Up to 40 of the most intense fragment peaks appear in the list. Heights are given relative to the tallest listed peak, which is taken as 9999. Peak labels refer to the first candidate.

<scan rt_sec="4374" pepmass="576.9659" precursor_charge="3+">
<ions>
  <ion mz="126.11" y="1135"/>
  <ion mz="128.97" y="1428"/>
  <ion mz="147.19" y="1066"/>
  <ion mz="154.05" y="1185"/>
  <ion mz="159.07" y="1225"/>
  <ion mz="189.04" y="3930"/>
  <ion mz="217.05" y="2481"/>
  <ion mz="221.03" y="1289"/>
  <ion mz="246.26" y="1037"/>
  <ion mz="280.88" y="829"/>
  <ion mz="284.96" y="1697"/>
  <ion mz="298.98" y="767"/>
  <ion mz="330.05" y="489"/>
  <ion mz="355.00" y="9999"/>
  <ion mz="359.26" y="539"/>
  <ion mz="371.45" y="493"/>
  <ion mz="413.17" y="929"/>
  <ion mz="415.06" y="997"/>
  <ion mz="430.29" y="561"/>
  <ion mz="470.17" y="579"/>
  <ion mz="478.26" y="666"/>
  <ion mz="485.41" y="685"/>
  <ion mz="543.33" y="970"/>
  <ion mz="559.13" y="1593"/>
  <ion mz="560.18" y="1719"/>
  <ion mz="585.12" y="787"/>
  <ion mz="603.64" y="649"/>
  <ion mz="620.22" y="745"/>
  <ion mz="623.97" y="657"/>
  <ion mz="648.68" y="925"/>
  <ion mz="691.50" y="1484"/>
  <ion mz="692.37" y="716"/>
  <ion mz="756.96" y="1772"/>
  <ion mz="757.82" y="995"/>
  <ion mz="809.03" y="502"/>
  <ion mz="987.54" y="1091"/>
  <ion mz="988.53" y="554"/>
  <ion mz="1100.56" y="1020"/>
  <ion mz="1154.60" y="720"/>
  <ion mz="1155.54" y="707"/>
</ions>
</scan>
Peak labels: {"y1+": 147.19, "y2+": 246.26, "y3+": 359.26, "y4+": 430.29, "y5+": 543.33, "y9+": 987.54, "y10+": 1100.56, "y13++": 691.50, "y14++": 756.96, "b2+": 217.05, "y1-H2O+": 128.97, "b3-H2O+": 330.05, "a2+": 189.04, "y4-NH3+ or y11+++": 413.17, "y9+ 13C": 988.53}
Proposed peptides:
1) SEMSGHLEDSLLAIVK, probability 0.99
PTMs: none
Chemical formula: C74H125N19O26S
Precursor mass error: -0.3 ppm
From protein: Annexin (anxa4.L, Q90X16)
Residues the ladder does not order: S1-E2, S4-H6, E8-L11

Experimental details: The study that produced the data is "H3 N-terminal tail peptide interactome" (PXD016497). Organism of origin: Xenopus laevis. Experimental condition: material: egg extract; extract: biotinylated H3.3 N-terminal tail peptide pull-down, streptavidin beads. Digestion protease: trypsin. Spectra from Orbitrap Fusion, fragmentation method HCD. Expect fragment mass errors of up to 0.5 m/z.